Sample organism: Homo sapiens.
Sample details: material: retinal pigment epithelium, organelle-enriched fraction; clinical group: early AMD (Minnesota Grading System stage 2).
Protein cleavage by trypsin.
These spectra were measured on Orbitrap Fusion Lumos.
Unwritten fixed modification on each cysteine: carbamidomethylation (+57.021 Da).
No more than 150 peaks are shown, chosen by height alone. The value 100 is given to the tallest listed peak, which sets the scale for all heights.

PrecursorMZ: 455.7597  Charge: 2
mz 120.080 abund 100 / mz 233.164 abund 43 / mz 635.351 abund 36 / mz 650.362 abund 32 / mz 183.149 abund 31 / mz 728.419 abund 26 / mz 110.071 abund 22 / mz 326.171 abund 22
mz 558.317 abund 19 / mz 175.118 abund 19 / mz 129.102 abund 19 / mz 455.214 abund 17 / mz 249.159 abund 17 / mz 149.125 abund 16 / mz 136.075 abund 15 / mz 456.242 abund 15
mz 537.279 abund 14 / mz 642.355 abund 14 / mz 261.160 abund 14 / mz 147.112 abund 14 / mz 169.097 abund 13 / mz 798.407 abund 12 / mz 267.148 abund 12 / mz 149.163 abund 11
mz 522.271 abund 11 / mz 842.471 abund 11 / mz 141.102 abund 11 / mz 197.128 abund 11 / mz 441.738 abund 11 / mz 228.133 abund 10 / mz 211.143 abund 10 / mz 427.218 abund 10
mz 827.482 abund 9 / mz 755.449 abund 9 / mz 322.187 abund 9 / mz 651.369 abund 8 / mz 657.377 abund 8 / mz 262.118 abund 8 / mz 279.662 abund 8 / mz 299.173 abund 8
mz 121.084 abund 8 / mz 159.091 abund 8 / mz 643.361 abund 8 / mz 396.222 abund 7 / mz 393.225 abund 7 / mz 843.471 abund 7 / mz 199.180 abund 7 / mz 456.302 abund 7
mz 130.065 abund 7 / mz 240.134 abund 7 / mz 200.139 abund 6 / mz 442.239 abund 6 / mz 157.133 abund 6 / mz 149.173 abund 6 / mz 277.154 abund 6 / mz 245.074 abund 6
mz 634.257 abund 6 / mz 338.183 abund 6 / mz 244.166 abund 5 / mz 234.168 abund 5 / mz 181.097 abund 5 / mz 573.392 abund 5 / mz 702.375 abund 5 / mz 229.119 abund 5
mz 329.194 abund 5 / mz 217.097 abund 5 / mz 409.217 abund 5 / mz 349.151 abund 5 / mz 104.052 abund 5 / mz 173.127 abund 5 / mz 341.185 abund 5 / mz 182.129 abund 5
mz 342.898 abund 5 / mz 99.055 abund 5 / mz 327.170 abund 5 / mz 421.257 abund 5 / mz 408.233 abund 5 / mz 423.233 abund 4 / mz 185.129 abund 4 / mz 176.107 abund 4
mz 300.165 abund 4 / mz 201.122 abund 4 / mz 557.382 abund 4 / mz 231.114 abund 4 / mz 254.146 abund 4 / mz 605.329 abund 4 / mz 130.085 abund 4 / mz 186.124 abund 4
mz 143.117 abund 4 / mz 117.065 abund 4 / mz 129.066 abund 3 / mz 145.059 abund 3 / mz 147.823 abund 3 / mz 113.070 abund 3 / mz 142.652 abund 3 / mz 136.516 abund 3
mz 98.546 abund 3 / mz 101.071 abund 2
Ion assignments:
imm(F)	120.080
imm(F) 13C	121.084
y(1)-H2O	129.102
y(1)-NH3	130.085
y(1)	147.112
y(2)	261.160
b(3)	423.233
int(FFNL)	522.271
b(4)	537.279
y(5)	635.351
b(5)	650.362
b(5) 13C	651.369
Peptide matches: {"KFFNLNK": "moderate, 65%"}
Measured neutral mass: 909.505 Da